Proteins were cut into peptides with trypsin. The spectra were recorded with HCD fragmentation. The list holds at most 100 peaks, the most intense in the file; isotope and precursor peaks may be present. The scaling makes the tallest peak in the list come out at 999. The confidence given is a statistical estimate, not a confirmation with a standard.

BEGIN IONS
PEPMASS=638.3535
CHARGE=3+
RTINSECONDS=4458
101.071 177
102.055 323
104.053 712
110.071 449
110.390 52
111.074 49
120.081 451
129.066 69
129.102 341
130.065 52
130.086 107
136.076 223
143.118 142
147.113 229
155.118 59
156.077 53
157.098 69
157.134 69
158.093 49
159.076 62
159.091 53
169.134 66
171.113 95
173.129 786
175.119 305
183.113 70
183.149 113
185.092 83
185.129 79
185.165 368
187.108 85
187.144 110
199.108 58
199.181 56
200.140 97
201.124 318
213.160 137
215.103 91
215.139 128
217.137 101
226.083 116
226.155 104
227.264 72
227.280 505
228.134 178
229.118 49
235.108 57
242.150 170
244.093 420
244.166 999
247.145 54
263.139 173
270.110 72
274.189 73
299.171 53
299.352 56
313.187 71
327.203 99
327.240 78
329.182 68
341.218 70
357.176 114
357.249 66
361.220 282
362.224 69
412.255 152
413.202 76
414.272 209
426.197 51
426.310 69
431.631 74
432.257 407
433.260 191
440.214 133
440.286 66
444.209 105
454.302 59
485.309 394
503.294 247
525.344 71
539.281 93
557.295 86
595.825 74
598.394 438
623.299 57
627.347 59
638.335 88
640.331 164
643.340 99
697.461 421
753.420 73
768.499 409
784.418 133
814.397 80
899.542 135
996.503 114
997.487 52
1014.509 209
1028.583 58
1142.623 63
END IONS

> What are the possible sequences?
1. TVDQLTLNEMAVIAGLPK - near certain, 99%

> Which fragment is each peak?
101.071 → imm(Q)
102.055 → imm(E)
104.053 → imm(M)
129.102 → y_1-H2O
130.086 → y_1-NH3
147.113 → y_1
173.129 → a_2
183.113 → b_2-H2O
201.124 → b_2
226.155 → y_2-H2O
242.150 → int IAG
244.166 → y_2
329.182 → int TLN
341.218 → int VIAG
357.176 → int DQL
357.249 → y_3
414.272 → y_4
426.197 → b_4-H2O
444.209 → b_4
485.309 → y_5
539.281 → b_5-H2O
557.295 → b_5
598.394 → y_6
640.331 → b_6-H2O
697.461 → y_7
753.420 → b_7-H2O
768.499 → y_8
899.542 → y_9
996.503 → b_9-H2O
997.487 → b_9-NH3
1014.509 → b_9
1028.583 → y_10
1142.623 → y_11

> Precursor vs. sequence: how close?
Referenced to the computed m/z of 638.3519, the error is +2.5 ppm.

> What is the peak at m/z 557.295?
m/z 557.295: b_5, the first 5 residues (TVDQL), charge 1+.

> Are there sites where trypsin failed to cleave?
There are none.

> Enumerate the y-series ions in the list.
y1, y2, y3, y4, y5, y6, y7, y8, y9, y10 and y11.